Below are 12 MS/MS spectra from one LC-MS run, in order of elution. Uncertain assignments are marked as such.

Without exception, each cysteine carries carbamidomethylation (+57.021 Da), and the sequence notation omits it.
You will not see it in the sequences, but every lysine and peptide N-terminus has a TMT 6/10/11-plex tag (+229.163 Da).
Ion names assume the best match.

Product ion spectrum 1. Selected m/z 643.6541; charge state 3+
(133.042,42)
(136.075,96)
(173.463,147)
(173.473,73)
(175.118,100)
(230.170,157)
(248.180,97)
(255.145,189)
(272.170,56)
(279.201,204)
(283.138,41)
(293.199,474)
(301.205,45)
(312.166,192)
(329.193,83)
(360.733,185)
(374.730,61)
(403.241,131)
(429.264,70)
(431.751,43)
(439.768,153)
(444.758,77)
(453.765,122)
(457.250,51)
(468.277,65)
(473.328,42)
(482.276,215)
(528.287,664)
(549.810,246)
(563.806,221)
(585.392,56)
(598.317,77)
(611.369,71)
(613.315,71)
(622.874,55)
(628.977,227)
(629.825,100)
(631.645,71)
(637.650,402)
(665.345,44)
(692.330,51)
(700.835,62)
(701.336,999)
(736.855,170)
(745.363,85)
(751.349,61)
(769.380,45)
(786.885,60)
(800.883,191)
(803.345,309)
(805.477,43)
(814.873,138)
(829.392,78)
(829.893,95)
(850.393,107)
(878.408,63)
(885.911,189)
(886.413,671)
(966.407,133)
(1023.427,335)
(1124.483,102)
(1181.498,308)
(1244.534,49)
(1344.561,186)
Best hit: unknown

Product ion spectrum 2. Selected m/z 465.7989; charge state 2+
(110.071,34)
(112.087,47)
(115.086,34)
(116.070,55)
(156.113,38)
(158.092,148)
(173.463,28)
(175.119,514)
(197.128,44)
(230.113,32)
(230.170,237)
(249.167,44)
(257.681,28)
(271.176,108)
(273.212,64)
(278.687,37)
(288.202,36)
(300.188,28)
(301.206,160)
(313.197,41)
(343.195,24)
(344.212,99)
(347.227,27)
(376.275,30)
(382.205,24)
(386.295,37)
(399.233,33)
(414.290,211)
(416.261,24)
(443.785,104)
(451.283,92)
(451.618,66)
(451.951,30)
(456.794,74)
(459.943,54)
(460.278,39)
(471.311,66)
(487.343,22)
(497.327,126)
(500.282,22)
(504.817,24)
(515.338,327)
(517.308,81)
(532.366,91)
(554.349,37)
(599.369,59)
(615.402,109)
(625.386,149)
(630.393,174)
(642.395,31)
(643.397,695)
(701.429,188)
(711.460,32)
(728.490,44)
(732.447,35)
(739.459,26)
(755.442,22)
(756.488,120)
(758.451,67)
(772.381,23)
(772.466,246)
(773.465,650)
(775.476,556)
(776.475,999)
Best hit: no confident match

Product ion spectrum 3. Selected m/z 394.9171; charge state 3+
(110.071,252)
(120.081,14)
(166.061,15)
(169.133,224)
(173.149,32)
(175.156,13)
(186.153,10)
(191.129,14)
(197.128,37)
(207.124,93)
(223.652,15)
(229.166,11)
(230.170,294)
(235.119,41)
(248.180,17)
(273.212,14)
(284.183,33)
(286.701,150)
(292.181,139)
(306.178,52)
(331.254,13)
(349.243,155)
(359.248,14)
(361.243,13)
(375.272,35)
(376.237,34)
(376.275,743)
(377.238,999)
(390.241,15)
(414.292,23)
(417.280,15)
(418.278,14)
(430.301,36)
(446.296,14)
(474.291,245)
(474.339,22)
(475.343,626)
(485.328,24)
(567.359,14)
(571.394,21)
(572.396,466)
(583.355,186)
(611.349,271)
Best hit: no confident match

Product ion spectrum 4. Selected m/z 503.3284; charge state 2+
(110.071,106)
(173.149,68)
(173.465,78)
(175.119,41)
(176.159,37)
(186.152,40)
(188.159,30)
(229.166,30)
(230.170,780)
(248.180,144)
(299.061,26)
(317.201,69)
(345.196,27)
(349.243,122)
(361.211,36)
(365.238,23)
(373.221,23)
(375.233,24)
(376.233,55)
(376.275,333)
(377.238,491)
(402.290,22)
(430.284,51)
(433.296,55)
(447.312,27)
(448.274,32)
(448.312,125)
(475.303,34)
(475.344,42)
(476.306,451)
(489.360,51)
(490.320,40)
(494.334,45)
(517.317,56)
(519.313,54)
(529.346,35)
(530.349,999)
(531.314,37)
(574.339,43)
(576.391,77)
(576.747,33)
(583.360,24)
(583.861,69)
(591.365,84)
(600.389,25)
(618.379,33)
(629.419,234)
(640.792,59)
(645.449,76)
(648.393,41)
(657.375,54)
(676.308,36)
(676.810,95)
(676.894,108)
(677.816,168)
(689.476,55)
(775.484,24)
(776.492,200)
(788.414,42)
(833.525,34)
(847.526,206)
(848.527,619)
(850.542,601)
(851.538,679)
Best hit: unassigned

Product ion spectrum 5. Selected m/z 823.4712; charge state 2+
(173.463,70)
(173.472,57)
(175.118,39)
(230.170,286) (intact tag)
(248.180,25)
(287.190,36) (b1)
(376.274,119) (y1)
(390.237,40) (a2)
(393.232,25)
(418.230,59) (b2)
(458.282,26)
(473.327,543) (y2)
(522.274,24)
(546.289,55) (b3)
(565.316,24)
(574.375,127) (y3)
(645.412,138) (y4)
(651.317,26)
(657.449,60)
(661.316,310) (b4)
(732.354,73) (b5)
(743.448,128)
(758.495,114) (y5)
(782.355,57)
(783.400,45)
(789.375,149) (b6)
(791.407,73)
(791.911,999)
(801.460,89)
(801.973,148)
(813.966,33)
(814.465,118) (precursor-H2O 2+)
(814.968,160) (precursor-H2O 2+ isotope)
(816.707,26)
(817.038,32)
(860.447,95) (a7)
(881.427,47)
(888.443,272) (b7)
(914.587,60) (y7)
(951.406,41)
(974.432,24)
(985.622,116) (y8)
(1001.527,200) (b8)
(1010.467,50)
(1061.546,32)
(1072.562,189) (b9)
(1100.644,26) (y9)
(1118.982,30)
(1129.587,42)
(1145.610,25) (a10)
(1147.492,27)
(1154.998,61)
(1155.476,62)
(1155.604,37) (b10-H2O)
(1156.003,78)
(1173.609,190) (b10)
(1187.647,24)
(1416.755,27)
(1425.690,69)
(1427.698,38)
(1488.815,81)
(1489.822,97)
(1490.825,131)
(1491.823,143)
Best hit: GMQDAGVIATPK
Confidence: 0.99
Runners-up: n/a

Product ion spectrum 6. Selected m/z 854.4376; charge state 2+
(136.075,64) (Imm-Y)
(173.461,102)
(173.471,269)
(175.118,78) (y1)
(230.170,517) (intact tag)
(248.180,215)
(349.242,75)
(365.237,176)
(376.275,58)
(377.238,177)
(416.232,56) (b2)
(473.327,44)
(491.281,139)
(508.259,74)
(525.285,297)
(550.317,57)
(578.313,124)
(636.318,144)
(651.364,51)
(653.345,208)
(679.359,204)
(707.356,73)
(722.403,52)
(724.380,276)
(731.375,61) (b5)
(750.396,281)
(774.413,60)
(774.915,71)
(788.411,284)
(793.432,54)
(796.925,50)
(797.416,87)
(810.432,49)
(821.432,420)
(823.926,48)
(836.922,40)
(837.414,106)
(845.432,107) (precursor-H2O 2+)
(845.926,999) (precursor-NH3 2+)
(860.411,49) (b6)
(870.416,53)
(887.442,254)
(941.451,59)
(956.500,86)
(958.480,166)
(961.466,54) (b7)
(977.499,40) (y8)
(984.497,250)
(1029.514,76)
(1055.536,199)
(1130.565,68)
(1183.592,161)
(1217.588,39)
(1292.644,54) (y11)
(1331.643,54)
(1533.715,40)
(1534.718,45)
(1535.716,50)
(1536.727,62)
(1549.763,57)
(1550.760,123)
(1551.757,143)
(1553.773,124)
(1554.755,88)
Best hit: ADSLDETPYQIAR
Confidence: 0.55
Runners-up: n/a

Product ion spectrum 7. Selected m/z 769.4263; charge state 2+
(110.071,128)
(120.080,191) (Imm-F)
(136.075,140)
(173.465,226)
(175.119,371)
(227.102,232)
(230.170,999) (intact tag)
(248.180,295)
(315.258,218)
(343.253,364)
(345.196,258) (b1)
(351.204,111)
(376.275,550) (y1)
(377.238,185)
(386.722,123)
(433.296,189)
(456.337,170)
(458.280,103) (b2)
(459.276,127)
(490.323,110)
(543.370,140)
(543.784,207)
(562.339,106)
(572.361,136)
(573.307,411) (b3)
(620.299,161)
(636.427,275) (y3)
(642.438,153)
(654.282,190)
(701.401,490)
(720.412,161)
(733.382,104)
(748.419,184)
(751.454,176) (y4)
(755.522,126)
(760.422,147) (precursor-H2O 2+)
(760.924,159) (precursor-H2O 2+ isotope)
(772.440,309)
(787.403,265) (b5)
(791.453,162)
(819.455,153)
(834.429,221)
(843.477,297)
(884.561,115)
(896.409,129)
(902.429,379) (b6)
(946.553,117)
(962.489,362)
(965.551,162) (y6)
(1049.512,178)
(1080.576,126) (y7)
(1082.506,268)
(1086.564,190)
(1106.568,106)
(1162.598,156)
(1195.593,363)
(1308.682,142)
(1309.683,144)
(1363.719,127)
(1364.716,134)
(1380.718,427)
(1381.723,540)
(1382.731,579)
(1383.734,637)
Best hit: DIDVDDFIK
Confidence: 0.90
Runners-up: n/a

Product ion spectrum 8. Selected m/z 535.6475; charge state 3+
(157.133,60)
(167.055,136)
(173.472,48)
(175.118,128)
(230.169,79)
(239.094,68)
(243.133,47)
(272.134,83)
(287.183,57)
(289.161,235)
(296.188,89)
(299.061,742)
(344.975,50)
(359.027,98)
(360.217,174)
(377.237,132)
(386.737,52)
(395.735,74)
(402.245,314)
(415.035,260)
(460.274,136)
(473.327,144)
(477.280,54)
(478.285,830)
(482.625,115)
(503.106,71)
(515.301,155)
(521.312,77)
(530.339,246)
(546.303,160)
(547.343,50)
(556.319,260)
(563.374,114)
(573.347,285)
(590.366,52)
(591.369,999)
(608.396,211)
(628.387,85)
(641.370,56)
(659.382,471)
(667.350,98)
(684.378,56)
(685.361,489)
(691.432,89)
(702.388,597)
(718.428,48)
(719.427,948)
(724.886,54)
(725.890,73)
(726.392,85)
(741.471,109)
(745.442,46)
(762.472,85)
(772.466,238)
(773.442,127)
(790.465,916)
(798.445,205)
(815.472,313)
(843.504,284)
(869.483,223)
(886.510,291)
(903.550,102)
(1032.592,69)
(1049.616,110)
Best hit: none found

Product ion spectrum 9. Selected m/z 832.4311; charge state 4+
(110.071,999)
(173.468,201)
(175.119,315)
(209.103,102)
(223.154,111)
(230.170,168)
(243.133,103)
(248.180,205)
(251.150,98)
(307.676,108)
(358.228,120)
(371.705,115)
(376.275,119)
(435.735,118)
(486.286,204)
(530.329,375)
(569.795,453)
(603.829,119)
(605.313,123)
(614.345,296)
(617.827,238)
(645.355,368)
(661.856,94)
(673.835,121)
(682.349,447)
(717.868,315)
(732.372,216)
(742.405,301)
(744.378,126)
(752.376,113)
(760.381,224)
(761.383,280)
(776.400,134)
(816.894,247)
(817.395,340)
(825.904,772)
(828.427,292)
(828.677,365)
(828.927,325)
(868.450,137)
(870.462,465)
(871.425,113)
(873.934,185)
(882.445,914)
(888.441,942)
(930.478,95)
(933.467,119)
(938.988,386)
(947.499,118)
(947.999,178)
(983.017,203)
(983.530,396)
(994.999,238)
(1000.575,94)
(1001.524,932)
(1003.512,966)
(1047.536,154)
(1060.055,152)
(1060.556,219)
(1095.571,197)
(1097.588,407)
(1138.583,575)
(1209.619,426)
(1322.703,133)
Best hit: none found

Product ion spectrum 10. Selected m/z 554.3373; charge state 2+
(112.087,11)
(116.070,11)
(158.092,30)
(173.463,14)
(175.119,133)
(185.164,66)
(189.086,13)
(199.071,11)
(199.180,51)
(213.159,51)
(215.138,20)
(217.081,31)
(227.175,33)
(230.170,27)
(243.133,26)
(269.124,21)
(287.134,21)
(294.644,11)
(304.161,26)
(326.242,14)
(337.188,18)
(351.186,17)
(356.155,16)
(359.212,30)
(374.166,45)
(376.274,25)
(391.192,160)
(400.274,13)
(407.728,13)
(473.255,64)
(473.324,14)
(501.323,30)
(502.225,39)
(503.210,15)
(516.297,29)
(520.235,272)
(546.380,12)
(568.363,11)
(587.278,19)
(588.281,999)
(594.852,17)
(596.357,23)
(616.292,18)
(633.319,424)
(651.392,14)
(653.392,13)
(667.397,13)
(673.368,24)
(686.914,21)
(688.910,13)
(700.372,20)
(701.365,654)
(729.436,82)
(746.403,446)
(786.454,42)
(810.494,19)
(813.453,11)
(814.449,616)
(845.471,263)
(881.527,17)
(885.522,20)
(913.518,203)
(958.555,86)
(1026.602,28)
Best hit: no reliable match
Several fragments fit a peptide of similar m/z: ENDILVLLESER (3+, m/z 553.64): y1 175.119, y2 304.161, y3 391.192, b2 473.255, y4 520.235, b3 588.281, y5 633.319, b4 701.365, y6 746.403, b5 814.449, y7 845.471, b6 913.518, y8 958.555, b7 1026.602

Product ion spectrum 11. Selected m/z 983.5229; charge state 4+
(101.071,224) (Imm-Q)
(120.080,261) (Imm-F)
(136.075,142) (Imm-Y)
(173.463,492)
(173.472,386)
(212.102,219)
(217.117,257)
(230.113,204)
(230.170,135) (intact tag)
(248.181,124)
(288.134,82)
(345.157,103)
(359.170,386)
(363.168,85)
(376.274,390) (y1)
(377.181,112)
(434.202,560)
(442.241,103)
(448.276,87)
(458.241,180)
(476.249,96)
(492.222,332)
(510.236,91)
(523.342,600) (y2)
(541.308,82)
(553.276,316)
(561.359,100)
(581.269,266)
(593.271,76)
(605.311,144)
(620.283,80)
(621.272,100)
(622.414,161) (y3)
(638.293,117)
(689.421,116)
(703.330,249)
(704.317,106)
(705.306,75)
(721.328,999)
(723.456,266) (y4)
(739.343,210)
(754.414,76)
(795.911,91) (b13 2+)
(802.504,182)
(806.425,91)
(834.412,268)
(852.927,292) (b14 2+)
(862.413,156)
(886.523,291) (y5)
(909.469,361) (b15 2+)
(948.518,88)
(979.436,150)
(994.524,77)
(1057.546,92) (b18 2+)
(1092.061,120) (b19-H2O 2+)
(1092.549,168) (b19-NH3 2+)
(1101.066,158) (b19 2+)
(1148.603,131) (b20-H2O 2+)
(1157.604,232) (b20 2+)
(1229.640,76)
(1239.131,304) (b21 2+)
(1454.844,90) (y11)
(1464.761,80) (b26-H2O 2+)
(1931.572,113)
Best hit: RNDFEGGTVQGSINLPAQSLYPTIASVYTVFK
Confidence: 0.90
Runners-up: n/a

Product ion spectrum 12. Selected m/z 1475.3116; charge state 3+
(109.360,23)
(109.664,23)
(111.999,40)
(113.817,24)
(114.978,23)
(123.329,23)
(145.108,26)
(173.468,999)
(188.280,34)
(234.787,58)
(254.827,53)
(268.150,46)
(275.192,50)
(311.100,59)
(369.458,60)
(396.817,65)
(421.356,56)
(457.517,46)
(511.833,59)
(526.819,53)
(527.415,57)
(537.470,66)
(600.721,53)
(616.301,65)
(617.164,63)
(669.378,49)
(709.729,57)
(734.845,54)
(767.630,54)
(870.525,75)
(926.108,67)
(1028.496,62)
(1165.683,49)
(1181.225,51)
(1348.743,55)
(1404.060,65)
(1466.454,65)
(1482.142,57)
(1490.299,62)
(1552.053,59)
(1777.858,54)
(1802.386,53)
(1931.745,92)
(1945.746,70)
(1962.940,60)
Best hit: unidentified

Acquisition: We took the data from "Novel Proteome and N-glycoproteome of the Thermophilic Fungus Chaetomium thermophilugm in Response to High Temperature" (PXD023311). The biological material was derived from Thermochaetoides thermophila. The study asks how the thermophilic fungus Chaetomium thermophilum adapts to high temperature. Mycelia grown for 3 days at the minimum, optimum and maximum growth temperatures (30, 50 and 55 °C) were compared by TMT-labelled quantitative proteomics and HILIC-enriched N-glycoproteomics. The sample: strain: CGMCC 3.17990; material: mycelium; medium: CCM medium; time: 3 days growth; temperature: 30, 50 and 55 °C mixed in one TMT set; fraction: 6. Protease: trypsin. Which instrument and fragmentation? Q Exactive Plus and HCD.